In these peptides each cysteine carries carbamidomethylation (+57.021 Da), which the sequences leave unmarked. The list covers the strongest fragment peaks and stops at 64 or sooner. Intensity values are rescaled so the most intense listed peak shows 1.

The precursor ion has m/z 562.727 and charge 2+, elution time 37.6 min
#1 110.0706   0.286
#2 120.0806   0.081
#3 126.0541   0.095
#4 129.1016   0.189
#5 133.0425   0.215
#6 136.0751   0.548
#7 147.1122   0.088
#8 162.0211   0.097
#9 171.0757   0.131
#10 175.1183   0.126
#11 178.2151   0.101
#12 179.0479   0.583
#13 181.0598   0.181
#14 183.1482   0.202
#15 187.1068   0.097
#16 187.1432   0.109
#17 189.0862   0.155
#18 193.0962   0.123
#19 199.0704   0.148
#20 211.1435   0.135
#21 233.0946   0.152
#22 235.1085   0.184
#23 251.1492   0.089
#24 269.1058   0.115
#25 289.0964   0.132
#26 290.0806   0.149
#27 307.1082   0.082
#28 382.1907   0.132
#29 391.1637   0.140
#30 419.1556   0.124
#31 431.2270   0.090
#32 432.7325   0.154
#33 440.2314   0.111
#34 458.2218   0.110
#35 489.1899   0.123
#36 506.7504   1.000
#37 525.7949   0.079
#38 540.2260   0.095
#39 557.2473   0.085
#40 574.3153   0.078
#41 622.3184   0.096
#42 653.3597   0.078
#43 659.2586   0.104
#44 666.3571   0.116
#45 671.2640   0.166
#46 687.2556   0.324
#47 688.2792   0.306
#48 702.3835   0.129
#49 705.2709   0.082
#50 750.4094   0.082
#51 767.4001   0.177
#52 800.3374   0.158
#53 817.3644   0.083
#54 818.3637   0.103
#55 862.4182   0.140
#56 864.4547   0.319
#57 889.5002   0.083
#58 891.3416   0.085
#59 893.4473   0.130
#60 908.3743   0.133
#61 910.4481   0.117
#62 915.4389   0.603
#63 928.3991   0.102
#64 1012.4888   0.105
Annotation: 179.0479 -> y1 +C | 307.1082 -> y2 +Q | 557.2473 -> y4 +HI | 688.2792 -> y5 +M | 908.3743 -> y7 +GY | 705.2709 -> b6 | 818.3637 -> b7 +I | 289.0964 -> y2-18 | 290.0806 -> y2-17 | 540.2260 -> y4-17 | 671.2640 -> y5-17 | 891.3416 -> y7-17 | 199.0704 -> b2-18 | 419.1556 -> b4-18 | 687.2556 -> b6-18 | 800.3374 -> b7-18 | 928.3991 -> b8-18 | 189.0862 -> a2 | 382.1907 -> internal MHI | 489.1899 -> internal GYMH | 110.0706 -> imm H | 133.0425 -> imm C(cam) | 136.0751 -> imm Y
Peptide call: ESGYMHIQC [high]
PTMs: only the fixed ones; Elemental formula: C46H69N13O16S2; Monoisotopic mass: 1123.4427 Da; Bond coverage: 6 of 8; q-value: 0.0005; Protein's organism: Homo sapiens; Termini: one end was not made by the enzyme

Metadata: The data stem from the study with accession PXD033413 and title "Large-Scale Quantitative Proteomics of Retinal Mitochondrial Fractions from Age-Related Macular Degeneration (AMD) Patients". The sample material stems from Homo sapiens. Recorded for this sample: material: retinal pigment epithelium, organelle-enriched fraction; clinical group: early AMD (Minnesota Grading System stage 2). Proteolytic enzyme: trypsin. Instrument: Orbitrap Fusion Lumos.